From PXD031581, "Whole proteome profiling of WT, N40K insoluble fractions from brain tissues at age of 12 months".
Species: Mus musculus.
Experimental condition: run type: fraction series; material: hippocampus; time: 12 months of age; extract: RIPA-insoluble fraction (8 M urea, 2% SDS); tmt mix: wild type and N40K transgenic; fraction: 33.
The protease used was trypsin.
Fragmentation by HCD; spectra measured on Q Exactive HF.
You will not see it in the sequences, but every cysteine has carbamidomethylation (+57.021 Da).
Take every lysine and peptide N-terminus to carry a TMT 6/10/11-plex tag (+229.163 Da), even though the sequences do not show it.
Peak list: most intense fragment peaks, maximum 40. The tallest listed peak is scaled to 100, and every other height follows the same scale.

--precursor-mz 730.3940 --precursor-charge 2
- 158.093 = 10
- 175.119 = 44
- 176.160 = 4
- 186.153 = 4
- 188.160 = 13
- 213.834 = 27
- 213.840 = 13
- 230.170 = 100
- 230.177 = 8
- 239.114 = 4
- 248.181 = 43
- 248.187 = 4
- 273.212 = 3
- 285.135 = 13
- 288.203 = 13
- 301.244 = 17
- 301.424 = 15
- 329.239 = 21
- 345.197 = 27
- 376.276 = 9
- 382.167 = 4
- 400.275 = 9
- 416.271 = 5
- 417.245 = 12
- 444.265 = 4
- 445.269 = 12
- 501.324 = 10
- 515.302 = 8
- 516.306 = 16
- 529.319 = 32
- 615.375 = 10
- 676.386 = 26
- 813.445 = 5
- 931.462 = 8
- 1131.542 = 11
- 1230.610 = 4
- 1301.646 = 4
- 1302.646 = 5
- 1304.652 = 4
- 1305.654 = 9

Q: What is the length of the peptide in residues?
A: 10 residues long.

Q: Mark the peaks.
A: y1 +R 175.119, y3 +LE 417.245, y7 931.462, y9 +AE 1131.542, b1 +V 329.239, b2 +A 400.275, b3 +E 529.319, b4 +F 676.386, b5 +H 813.445, y1-17 158.093, a1 301.244, a3 501.324, cleaved tag 230.170

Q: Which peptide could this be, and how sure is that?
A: VAEFHTELER [secure]

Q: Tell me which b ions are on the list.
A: b1, b2, b3, b4 and b5.

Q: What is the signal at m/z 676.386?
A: mz=676.386; ion=b4; description=the first 4 residues (VAEF), charge 1+

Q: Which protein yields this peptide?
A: 26S proteasome non-ATPase regulatory subunit 8 (Psmd8, Q9CX56), residues 208 to 217.

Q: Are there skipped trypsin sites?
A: Zero missed sites.